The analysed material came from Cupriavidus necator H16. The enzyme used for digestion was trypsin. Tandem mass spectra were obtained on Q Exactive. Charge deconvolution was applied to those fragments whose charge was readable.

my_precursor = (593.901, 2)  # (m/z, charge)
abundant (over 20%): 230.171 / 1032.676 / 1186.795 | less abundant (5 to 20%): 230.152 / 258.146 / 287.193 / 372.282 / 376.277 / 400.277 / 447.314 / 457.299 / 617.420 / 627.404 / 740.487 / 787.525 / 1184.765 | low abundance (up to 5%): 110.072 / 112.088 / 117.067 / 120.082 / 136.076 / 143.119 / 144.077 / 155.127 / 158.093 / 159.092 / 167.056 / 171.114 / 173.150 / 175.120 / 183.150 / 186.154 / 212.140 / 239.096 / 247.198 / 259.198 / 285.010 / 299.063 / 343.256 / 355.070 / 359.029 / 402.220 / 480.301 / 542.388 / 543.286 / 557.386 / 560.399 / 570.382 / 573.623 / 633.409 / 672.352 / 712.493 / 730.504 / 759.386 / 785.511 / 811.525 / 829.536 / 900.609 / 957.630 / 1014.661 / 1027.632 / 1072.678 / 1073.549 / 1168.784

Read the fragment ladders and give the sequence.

Precursor m/z = 593.901, charge = 2+, neutral mass = 1185.787 Da.

y series, read from the C-terminus, starting from water plus a proton (19.018):
y1 376.277: +357.259 = K(+229.16)
y2 447.314: +71.037 = A
y3 560.399: +113.085 = L/I
y4 617.420: +57.021 = G
y5 730.504: +113.084 = L/I
y6 787.525: +57.021 = G
y7 900.609: +113.084 = L/I
From: last y ion; to: whole peptide (MH+); difference: 286.19 = G with the terminal +229.16

With a proton (1.007) as the starting point, the b ladder from the N-terminus reads:
b1 287.193: +286.186 = G with the terminal +229.16
b2 400.277: +113.084 = L/I
b3 457.299: +57.022 = G
b4 570.382: +113.083 = L/I
b5 627.404: +57.022 = G
b6 740.487: +113.083 = L/I
b7 811.525: +71.038 = A
The gap from the last b ion to the whole peptide (MH+, less water) is 357.26, which corresponds to K(+229.16)

Match = [+229.1629]-GIGLGIAK[+229.1629], mass (calc.) = 1185.785 Da. The steps do not tell L from I, so the letters chosen there are not shown by the ladders.

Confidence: 0.99
Annotated peaks: 230.171 -> whole tag, 259.198 -> a1, 287.193 -> b1, 372.282 -> a2, 376.277 -> y1, 400.277 -> b2, 447.314 -> y2, 457.299 -> b3, 542.388 -> y3-H2O, 560.399 -> y3, 570.382 -> b4, 617.420 -> y4, 627.404 -> b5, 712.493 -> a6, 730.504 -> y5, 740.487 -> b6, 787.525 -> y6, 811.525 -> b7, 900.609 -> y7, 1186.795 -> prec